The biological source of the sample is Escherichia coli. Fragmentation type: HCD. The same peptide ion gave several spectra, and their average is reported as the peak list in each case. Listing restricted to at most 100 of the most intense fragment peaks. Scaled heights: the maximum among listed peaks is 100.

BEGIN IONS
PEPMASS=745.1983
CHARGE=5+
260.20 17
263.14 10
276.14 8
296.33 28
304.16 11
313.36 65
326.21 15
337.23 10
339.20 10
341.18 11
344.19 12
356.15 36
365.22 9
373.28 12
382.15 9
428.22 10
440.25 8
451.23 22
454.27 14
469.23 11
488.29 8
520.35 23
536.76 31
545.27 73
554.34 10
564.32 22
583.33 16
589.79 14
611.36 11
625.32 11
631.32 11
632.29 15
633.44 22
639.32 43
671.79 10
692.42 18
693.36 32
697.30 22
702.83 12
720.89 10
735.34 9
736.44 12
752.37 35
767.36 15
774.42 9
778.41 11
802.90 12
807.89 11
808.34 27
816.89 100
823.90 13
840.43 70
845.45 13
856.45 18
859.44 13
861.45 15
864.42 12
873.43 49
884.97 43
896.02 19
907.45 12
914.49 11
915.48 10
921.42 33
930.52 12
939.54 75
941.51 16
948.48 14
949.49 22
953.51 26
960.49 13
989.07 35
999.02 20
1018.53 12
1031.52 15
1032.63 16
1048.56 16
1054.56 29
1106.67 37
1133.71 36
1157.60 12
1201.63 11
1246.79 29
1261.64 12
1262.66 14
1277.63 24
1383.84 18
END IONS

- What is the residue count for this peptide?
  34 residues in total.

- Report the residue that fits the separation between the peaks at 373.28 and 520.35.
  A difference of 147.07 is observed; it matches phenylalanine (F), residue mass 147.07.

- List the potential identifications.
  NAGHGQGADIKEVPEELVSYMLHLTATNLLFLLK
Match confidence: firm, 99%
Other possibilities: none

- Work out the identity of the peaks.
  260.20 [y2]; 373.28 [y3]; 520.35 [y4]; 633.44 [y5]; 1133.71 [y10]; 1246.79 [y11]; 1383.84 [y12]; 692.42 [y12(2+)]; 896.02 [y15(2+)]; 939.54 [y16(2+)]; 989.07 [y17(2+)]; 808.34 [b9]; 921.42 [b10]; 589.79 [b12(2+)]; 1277.63 [b13]; 639.32 [b13(2+)]; 752.37 [b15(2+)]; 816.89 [b16(2+)]; 873.43 [b17(2+)]; 930.52 [y16-H2O(2+)]; 1031.52 [b11-H2O]; 807.89 [b16-H2O(2+)]; 864.42 [b17-H2O(2+)]; 356.15 [int. PEE]; 382.15 [int. SYM]; 454.27 [int. KEVP]; 469.23 [int. PEEL]; 488.29 [int. NLLF]

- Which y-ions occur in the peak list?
  y2, y3, y4, y5, y10, y11, y12, y15, y16 and y17.

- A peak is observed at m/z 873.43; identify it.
  The ion b17(2+) accounts for m/z 873.43: the first 17 residues (NAGHGQGADIKEVPEEL), charge 2+.

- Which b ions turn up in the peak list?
  b9, b10, b12, b13, b15, b16 and b17.

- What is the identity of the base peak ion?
  The ion b16(2+) gives the peak at m/z 816.89; it corresponds to the first 16 residues (NAGHGQGADIKEVPEE), charge 2+.